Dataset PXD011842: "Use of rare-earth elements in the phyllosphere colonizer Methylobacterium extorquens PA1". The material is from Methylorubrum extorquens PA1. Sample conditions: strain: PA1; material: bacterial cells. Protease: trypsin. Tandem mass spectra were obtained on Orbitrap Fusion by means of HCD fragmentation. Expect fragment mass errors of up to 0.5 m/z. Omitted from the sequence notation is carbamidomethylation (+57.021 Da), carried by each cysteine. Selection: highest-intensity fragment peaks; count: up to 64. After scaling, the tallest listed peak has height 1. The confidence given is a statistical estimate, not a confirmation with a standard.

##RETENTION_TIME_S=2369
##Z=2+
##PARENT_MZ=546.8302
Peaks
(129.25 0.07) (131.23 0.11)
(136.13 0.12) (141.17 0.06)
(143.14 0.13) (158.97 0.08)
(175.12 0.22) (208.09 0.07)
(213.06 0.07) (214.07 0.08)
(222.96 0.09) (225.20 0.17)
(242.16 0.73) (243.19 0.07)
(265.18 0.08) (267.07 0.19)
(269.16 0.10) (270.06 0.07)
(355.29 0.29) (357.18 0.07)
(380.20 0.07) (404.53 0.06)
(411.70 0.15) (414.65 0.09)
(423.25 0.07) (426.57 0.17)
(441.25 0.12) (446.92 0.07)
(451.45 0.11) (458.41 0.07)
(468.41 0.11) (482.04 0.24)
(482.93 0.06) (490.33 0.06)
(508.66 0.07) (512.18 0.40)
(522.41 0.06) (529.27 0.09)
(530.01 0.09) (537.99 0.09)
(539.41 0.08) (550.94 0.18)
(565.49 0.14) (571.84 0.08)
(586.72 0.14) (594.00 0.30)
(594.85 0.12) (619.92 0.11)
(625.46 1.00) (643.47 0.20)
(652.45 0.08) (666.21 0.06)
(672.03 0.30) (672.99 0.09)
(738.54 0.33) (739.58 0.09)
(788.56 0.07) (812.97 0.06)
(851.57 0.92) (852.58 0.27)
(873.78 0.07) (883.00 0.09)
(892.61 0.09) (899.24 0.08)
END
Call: LQLILAHER (firm)
Chemical formula: C49H85N15O13; Calculated mass: 1091.6451 Da; Mass error: +0.7 ppm; Explained intensity: 51%; Backbone bonds with an ion: 7 of 8; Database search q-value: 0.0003; Source protein: Cell division topological specificity factor (minE, A9W265); Precursor neutral mass: 1091.646 Da
Marked peaks:
* 175.12 = y1
* 225.20 = b2-NH3
* 242.16 = b2
* 355.29 = b3
* 423.25 = y3-H2O
* 426.57 = y7^2
* 441.25 = y3
* 468.41 = b4
* 490.33 = y8^2
* 512.18 = y4
* 537.99 = prec-H2O^2
* 625.46 = y5
* 652.45 = b6
* 738.54 = y6
* 739.58 = y6+i
* 851.57 = y7
* 852.58 = y7+i